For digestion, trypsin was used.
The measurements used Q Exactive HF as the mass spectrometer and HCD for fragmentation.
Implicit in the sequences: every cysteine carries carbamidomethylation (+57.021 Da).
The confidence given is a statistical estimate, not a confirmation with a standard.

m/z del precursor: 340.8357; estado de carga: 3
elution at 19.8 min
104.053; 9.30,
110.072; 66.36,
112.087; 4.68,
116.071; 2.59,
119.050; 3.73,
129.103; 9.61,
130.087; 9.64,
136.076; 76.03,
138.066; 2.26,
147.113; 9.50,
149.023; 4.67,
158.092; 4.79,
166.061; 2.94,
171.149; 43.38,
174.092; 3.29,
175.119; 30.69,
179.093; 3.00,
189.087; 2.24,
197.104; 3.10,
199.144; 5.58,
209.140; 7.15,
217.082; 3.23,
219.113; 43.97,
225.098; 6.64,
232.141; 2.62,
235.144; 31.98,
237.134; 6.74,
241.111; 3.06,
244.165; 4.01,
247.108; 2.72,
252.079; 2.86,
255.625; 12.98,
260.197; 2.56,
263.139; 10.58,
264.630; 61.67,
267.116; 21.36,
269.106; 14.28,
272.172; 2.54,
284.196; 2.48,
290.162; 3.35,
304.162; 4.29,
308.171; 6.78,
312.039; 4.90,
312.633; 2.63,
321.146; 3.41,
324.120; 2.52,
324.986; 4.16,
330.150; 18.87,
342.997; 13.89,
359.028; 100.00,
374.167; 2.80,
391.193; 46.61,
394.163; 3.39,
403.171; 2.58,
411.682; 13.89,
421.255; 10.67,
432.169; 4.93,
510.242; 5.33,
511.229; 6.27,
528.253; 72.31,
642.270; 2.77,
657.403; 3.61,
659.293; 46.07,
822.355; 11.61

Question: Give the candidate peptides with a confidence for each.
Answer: VVYMHSER
Confidence: almost certain, 99%

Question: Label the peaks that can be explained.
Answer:
y1 +R 175.119
y2 +E 304.162
y3 +S 391.193
y4 +H 528.253
y4(2+) 264.630
y5 +M 659.293
y5(2+) 330.150
y6 +Y 822.355
y6(2+) 411.682
b2 +VV 199.144
y1-NH3 158.092
y3-NH3 374.167
y4-H2O 510.242
y4-NH3 511.229
y4-H2O(2+) 255.625
y5-NH3 642.270
y5-H2O(2+) 321.146
y6-NH3(2+) 403.171
a2 171.149
internal-SE-CO 189.087
internal-HS-CO 197.104
internal-SE 217.082
internal-HS 225.098
internal-VY-CO 235.144
internal-MH-CO 241.111
internal-VY 263.139
internal-MH 269.106
internal-YMH 432.169
imm(M) 104.053
imm(H) 110.072
imm(R-NH3) 112.087
imm(Y) 136.076

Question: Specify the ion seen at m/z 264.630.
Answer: m/z 264.630 = y4(2+); the last 4 residues (HSER), charge 2+.